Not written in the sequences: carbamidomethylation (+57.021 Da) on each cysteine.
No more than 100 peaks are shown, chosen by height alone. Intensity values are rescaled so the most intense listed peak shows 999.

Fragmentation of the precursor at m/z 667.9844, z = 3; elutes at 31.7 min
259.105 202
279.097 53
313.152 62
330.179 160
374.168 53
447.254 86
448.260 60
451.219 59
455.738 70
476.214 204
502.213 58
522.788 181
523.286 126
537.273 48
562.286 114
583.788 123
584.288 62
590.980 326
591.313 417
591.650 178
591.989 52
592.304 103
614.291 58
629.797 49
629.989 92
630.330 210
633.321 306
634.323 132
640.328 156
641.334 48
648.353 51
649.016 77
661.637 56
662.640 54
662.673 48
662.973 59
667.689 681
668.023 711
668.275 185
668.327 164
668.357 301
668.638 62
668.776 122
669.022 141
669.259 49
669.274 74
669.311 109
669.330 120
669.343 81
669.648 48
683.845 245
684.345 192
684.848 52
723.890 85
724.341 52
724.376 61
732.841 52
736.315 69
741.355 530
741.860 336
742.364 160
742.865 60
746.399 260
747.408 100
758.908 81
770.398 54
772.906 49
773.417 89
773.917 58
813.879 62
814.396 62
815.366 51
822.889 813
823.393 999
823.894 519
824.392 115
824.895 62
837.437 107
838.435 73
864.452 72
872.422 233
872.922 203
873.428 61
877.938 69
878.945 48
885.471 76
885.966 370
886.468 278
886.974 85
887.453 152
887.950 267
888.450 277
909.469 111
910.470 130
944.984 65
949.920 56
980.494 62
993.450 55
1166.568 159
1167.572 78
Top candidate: SGNVYDSLGEAYLADGDKK, probability 99%
Theoretical neutral mass: 2000.9327 Da; Matched intensity: 43%; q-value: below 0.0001; Measured neutral mass: 2000.931 Da
Explained peaks: 447.254 [y4] | 562.286 [y5] | 633.321 [y6] | 746.399 [y7] | 909.469 [y8] | 980.494 [y9] | 1166.568 [y11] | 583.788 [y11^2] | 640.328 [y12^2] | 683.845 [y13^2] | 741.355 [y14^2] | 822.889 [y15^2] | 872.422 [y16^2] | 259.105 [b3] | 732.841 [y14-NH3^2] | 813.879 [y15-H2O^2] | 584.288 [y11^2 M+1] | 634.323 [y6 M+1] | 684.345 [y13^2 M+1] | 684.848 [y13^2 M+2] | 741.860 [y14^2 M+1] | 742.364 [y14^2 M+2] | 742.865 [y14^2 M+3] | 747.408 [y7 M+1] | 823.393 [y15^2 M+1] | 823.894 [y15^2 M+2] | 824.392 [y15^2 M+3] | 872.922 [y16^2 M+1] | 873.428 [y16^2 M+2] | 1167.572 [y11 M+1]

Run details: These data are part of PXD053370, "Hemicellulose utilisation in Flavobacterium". Sample: Flavobacterium sp. F52. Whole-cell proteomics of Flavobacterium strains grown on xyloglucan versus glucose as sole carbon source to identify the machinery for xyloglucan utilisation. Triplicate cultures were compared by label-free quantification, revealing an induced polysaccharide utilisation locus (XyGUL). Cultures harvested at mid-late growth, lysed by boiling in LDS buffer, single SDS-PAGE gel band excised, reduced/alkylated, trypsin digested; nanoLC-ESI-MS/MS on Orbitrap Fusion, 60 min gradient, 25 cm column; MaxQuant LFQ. Protease for the digest: trypsin. Measured on Orbitrap Fusion.